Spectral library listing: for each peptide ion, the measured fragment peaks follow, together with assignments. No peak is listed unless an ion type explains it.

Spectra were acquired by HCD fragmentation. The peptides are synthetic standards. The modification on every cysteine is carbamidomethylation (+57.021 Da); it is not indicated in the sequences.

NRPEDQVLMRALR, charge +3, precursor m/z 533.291
112.086	8 (imm(R-NH3));
175.119	52 (y1);
254.124	35 (b2-NH3);
271.151	23 (b2);
359.240	11 (y3);
443.244	10 (y11+++);
485.292	8 (y8-NH3++);
493.800	71 (y8++);
497.249	13 (b4);
498.314	12 (y4-NH3);
527.616	36 (precursor-NH3+++);
551.313	15 (y9++);
612.272	61 (b5);
615.836	15 (y10++);
620.318	10 (b10++);
629.363	39 (y5-NH3);
664.361	100 (y11++);
712.381	8 (b12++);
740.331	39 (b6);
742.442	37 (y6-NH3);
811.409	8 (a7);
839.398	15 (b7);
841.514	9 (y7-NH3)
Probability correct: 0.99

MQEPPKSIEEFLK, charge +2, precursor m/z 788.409
104.053	26 (imm(M));
120.081	28 (imm(F));
129.102	71 (y1-H2O);
130.086	20 (y1-NH3);
147.113	32 (y1);
226.154	18 (PK internal);
260.106	71 (b2);
260.197	23 (y2);
389.148	31 (b3);
545.812	26 (y9++);
594.338	100 (y10++);
649.850	26 (y11-H2O++);
779.888	26 (precursor-NH3++);
865.465	16 (y7);
1090.614	34 (y9);
1187.663	87 (y10);
1316.714	21 (y11)
Probability correct: 0.99

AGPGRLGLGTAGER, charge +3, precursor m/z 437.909
129.066	15 (b2);
175.119	11 (y1);
286.643	8 (y6-H2O++);
361.183	29 (y3);
395.223	100 (y12+++);
432.219	44 (y4);
533.267	13 (y5);
534.797	10 (y11-H2O++);
543.803	31 (y11++);
583.326	17 (y12-H2O++);
590.288	32 (y6);
592.330	90 (y12++);
611.839	8 (y13-H2O++);
620.840	43 (y13++);
703.371	29 (y7)
Probability correct: 0.99

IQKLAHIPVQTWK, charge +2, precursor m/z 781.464
129.102	43 (y1-H2O);
147.112	15 (y1);
159.091	18 (imm(W));
225.122	13 (b2-NH3);
242.151	29 (b2);
322.186	15 (LAH internal);
325.185	10 (PVQ internal);
333.191	15 (y2);
370.244	8 (b3);
426.234	10 (PVQT internal);
434.240	10 (y3);
483.329	19 (b4);
545.278	9 (y4-NH3);
562.300	8 (y4);
660.891	17 (y11++);
691.430	15 (b6);
758.419	100 (y6);
804.508	31 (b7);
871.499	21 (y7);
1008.562	21 (y8);
1079.601	26 (y9);
1192.689	15 (y10);
1320.774	16 (y11)
Probability correct: 0.99

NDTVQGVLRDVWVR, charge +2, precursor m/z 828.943
175.119	17 (y1);
230.077	3 (b2);
257.160	3 (y2-NH3);
274.186	2 (y2);
313.114	4 (b3-H2O);
331.126	4 (b3);
412.184	4 (b4-H2O);
430.195	2 (b4);
443.243	2 (y3-NH3);
460.268	3 (y3);
559.335	37 (y4);
663.890	2 (y11++);
674.358	4 (y5);
714.410	100 (y12++);
819.941	15 (precursor-H2O++);
820.432	56 (precursor-NH3++);
926.508	4 (y7-NH3);
983.531	2 (b9);
1082.621	6 (y9-NH3);
1098.555	26 (b10);
1197.608	3 (b11);
1210.680	5 (y10-NH3);
1383.694	3 (b12);
1454.783	3 (a13);
1482.774	8 (b13)
Probability correct: 0.99

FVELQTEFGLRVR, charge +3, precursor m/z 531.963
120.081	100 (imm(F));
175.119	17 (y1);
201.123	4 (VE-CO internal);
215.139	15 (EL-CO internal);
219.149	73 (a2);
225.123	6 (EL-H2O internal);
229.118	6 (VE internal);
242.150	6 (LQ internal);
243.133	3 (EL internal);
247.144	18 (b2);
274.187	5 (y2);
353.181	5 (ELQ-H2O internal);
371.192	3 (ELQ internal);
374.235	15 (y6++);
376.186	5 (b3);
413.264	3 (y3-NH3);
438.757	4 (y7++);
544.304	7 (y9-H2O++);
544.798	13 (y9-NH3++);
553.309	19 (y9++);
583.367	12 (y5-NH3);
600.393	4 (y5);
609.851	37 (y10++);
665.367	21 (y11-H2O++);
674.372	82 (y11++);
723.907	16 (y12++);
730.437	13 (y6-NH3);
747.462	5 (y6);
859.482	6 (y7-NH3);
876.507	3 (y7);
960.526	11 (y8-NH3);
977.551	6 (y8);
1088.579	4 (y9-NH3)
Probability correct: 0.99